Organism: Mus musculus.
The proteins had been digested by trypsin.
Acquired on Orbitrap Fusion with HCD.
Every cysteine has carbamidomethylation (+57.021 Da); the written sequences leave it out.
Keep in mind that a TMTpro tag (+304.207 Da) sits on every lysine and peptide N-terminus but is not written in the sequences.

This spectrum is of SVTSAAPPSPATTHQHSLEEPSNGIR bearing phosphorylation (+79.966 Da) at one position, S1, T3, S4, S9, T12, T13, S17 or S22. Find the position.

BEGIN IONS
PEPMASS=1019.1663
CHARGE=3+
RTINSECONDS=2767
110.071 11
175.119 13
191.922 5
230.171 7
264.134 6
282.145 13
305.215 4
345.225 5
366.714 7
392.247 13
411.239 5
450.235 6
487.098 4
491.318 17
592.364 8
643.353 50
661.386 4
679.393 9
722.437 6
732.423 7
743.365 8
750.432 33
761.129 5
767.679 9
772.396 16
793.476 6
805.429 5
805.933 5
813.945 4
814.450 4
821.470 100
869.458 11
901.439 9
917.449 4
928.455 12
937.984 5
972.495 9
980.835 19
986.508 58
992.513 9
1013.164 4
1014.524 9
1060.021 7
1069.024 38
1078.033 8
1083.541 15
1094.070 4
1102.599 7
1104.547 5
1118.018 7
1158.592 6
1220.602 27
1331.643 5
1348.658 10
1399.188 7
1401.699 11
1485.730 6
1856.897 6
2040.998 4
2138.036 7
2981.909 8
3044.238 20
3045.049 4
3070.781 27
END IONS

A modification at S17 accounts for b14²⁺ at 805.429, b15²⁺ at 869.458 and b16²⁺ at 937.984, whereas one at T13 does not. The observation of b14²⁺ at 805.429, b15²⁺ at 869.458 and b16²⁺ at 937.984 is consistent with S17 and inconsistent with T12. Putting the modification on S17 matches y6 at 643.353, y7 at 772.396 and y9 at 1014.524; putting it on S22 does not. Site = S17; peptide = SVTSAAPPSPATTHQHS[Phospho]LEEPSNGIR.

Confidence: almost certain
Peak assignments: 110.071 imm. H; 175.119 y1; 264.134 internal PPS-H2O; 282.145 internal PPS; 305.215 tag ion; 345.225 y3; 392.247 b1; 450.235 internal PPSPA; 491.318 b2; 592.364 b3; 643.353 y6; 661.386 b4-H2O; 679.393 b4; 722.437 a5; 732.423 b5-H2O; 743.365 y13-H3PO4²⁺; 750.432 b5; 772.396 y7; 793.476 a6; 805.429 b14²⁺; 805.933 b14²⁺ iso1; 821.470 b6; 869.458 b15²⁺; 901.439 y8; 928.455 y17-H3PO4²⁺; 937.984 b16²⁺; 972.495 b17-H3PO4²⁺; 986.508 precursor-H3PO4³⁺; 1013.164 precursor-H2O³⁺; 1014.524 y9; 1069.024 b18-H2O²⁺; 1078.033 b18²⁺; 1083.541 y10-H3PO4; 1102.599 b9; 1104.547 y21-H3PO4²⁺; 1118.018 y20²⁺; 1220.602 y11-H3PO4; 1348.658 y12-H3PO4; 1485.730 y13-H3PO4; 2138.036 b18-NH3